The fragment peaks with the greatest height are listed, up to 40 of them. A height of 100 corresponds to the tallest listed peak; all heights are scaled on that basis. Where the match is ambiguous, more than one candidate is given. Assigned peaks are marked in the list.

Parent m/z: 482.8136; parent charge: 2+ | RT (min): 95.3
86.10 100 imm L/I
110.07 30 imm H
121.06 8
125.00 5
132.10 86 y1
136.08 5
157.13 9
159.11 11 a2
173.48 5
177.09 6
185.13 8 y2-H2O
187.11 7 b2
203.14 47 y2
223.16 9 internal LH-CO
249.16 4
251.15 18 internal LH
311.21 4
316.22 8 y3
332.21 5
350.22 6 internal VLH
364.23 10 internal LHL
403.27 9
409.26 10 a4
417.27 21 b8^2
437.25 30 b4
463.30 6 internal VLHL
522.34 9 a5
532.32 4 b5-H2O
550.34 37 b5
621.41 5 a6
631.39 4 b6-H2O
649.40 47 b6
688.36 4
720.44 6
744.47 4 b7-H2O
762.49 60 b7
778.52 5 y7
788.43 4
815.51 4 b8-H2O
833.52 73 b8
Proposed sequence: SVLHLVLAL (prob. 99%)
Formula: C46H81N11O11; Theoretical neutral mass: 963.6117 Da; Mass error: +1.0 ppm; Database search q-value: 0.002; Protein: Ubiquitin-like protein NEDD8 (NEDD8, Q15843); Protein positions: 65-73; Protein's organism: Homo sapiens; Residues the ladder does not order: S1-V2, L3-H4

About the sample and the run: The origin of the sample is Homo sapiens. Sample conditions: run type: fraction series; strain: SK-N-MC expressing HLA-A*02:01; material: cells; health: Ewing sarcoma; treatment: interferon gamma; dose: 100 IU/mL; time: 24 h; extract: HLA class I peptides (bb7.2 immunoprecipitation); fraction: 5. Prep note: protease digestion skipped. Fragmentation by HCD; spectra measured on Orbitrap Fusion.